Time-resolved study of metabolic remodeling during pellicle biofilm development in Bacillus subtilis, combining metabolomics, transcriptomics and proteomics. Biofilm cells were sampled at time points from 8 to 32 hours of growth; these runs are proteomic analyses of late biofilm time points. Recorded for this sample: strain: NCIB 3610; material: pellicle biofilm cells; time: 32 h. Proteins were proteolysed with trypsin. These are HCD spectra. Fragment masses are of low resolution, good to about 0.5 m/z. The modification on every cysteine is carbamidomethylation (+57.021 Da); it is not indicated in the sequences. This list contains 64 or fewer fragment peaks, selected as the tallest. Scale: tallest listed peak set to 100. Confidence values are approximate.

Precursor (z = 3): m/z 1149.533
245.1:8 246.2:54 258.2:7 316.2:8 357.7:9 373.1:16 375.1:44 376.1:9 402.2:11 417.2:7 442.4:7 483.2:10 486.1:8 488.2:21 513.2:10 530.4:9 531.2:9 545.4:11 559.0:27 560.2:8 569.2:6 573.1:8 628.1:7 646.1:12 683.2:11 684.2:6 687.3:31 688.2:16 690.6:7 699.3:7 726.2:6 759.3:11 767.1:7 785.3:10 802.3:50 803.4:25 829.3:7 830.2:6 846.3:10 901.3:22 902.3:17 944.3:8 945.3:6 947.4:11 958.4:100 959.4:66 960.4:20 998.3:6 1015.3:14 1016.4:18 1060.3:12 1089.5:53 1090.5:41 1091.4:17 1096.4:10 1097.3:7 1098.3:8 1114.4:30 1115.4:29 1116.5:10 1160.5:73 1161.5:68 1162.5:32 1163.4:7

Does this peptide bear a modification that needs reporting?
No, nothing to report.

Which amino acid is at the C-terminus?
Arginine, symbol R.

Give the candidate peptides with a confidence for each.
YGFDAETCAVLTSIDEQSADIAMGVDQALEAR
P(correct): 99%
Other candidates: -

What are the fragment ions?
- 246.2: y2
- 375.1: y3
- 376.1: y3 iso1
- 483.2: b4
- 488.2: y4
- 545.4: y10^2+
- 683.2: b6
- 684.2: b6 iso1
- 687.3: y6
- 688.2: y6 iso1
- 802.3: y7
- 803.4: y7 iso1
- 901.3: y8
- 944.3: b8
- 958.4: y9
- 959.4: y9 iso1
- 1015.3: b9
- 1016.4: y19^2+
- 1060.3: y20^2+
- 1089.5: y10
- 1090.5: y10 iso1
- 1096.4: b10-18
- 1097.3: b10-18 iso1
- 1114.4: b10
- 1160.5: y11

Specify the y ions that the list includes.
y2, y3, y4, y6, y7, y8, y9, y10, y11, y19 and y20.